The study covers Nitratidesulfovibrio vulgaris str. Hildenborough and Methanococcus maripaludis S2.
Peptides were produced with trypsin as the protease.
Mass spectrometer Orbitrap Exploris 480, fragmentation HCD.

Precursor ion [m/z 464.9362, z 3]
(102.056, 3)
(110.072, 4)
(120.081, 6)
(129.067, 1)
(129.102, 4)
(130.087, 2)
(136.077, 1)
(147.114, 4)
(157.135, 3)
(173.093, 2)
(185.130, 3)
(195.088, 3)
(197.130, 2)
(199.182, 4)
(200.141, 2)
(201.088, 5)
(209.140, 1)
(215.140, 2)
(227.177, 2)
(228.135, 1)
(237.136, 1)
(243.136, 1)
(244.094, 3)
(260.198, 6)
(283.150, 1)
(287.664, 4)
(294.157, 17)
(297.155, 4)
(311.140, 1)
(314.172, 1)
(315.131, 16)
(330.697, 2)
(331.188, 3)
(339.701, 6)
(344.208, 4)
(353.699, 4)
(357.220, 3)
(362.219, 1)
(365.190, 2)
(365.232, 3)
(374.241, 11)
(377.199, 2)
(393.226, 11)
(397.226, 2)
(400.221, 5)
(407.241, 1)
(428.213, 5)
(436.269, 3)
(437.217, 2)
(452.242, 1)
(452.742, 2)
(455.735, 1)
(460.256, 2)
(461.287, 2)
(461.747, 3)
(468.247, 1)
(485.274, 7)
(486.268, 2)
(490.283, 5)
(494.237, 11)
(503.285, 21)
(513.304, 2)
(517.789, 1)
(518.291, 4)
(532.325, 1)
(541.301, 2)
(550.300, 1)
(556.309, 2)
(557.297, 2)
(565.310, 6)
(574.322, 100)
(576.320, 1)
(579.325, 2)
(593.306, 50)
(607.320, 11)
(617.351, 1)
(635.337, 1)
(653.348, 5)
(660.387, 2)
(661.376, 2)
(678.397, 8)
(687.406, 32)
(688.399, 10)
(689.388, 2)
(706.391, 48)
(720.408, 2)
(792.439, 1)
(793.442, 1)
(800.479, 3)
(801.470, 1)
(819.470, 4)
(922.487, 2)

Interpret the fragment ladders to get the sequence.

Neutral mass 1391.787 Da (precursor m/z 464.9362, 3+).

y ladder, starting at 19.018 for water plus a proton, read from the C-terminus:
y1 147.114: +128.096 = K
y2 260.198: +113.084 = L/I
y3 374.241: +114.043 = N
y4 503.285: +129.044 = E
y5 574.322: +71.037 = A
y6 687.406: +113.084 = L/I
What is left from the last y ion to MH+: 705.39 = a stretch that the mass alone does not identify

Stepping through the b ions from the N-terminus, beginning from a proton (1.007):
b 294.157: +293.150 = a gap consistent with H + R
b 393.226: +99.069 = V
b 593.306: +200.080 = a gap consistent with A + E, or C + P
b 706.391: +113.085 = L/I
b 819.470: +113.079 = L/I

Combined: [293.150]V[200.080]LLAENLK. These steps give only the mass of each gap. Read L as L or I.

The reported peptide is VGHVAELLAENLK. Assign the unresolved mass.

The gap of 293.150 is VGH, calculated 293.149.
The gap of 200.080 is AE, calculated 200.080.
Its calculated mass is 1391.777 Da, and the precursor gives 1391.787.

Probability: 99%
Peak assignments:
ion	m/z
y5	574.322
b6	593.306
b7	706.391
y6	687.406
y4	503.285
b3	294.157
internal-AEN	315.131
y3	374.241
b4	393.226
a7	678.397
y4-H2O	485.274
a6	565.310
y2	260.198
internal-LAEN	428.213
internal-AE	201.088
H immonium	110.072
a2	129.102
b7++	353.699
internal-LL-CO	199.182
b8	819.470
y6++	344.208
y5++	287.664
b6++	297.155
y1	147.114
a4	365.232
E immonium	102.056
internal-EN	244.094
internal-LA-CO	157.135
internal-LA	185.130
internal-GH	195.088
internal-EL-CO	215.140
internal-AE-CO	173.093
internal-HVAE	437.217
y5-NH3	557.297
internal-NL-CO	200.141
y5-H2O	556.309
y1-NH3	130.087
internal-LL	227.177
internal-NL	228.135
internal-EL	243.136
internal-HV-CO	209.140
b8-H2O	801.470
internal-HV	237.136
internal-AEL	314.172